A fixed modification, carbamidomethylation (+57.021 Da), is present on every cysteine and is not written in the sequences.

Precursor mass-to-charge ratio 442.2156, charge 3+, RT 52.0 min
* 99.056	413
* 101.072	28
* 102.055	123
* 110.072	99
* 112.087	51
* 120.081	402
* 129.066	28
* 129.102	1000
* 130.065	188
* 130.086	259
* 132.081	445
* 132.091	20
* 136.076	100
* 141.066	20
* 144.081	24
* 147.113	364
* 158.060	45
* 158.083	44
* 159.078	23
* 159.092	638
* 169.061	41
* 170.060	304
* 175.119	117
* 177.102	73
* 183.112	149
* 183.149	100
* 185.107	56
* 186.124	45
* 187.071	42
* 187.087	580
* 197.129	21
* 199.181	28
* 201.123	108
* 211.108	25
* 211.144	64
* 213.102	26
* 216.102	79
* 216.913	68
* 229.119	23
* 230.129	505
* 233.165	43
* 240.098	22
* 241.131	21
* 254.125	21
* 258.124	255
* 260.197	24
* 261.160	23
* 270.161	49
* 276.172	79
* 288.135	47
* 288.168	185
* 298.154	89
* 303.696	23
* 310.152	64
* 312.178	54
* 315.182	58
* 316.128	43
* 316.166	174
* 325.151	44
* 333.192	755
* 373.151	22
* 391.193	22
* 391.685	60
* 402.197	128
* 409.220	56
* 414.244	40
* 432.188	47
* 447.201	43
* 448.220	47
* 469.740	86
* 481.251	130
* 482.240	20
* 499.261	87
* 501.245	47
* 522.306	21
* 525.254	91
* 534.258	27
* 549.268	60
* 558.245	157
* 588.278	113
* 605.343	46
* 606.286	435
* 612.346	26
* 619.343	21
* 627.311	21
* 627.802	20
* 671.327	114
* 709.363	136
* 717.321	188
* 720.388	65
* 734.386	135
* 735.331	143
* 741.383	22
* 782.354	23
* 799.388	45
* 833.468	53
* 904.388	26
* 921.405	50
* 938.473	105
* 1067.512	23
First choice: AWEGFKGTDWK (99%)
Modified residues: none | Formula: C63H85N15O17 | Backbone bonds with an ion: 9 of 10 | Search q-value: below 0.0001
Peaks accounted for:
129.102	y1-H2O
333.192	y2
159.092	Imm-W
230.129	a2
606.286	y5
120.081	Imm-F
147.113	y1
130.086	y1-NH3
258.124	b2
316.166	y2-NH3
734.386	y6
402.197	int KGTD
102.055	Imm-E
588.278	y5-H2O
938.473	y8
525.254	y9-H2O(2+)
469.740	y8(2+)
216.102	y3-NH3(2+)
549.268	y4
315.182	y2-H2O
448.220	y3
534.258	y9(2+)
1067.512	y9
373.151	int WEG
627.311	y10(2+)

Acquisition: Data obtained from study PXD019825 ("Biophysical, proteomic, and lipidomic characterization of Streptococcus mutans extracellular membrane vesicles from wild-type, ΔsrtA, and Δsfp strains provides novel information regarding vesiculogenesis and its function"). Taxonomy: Streptococcus mutans serotype C. Conditions of this sample: material: cytoplasmic membrane; medium: Terleckyj defined medium; genotype: srtA deletion. The peptides result from digestion with trypsin. What were the spectra measured on? Q Exactive HF.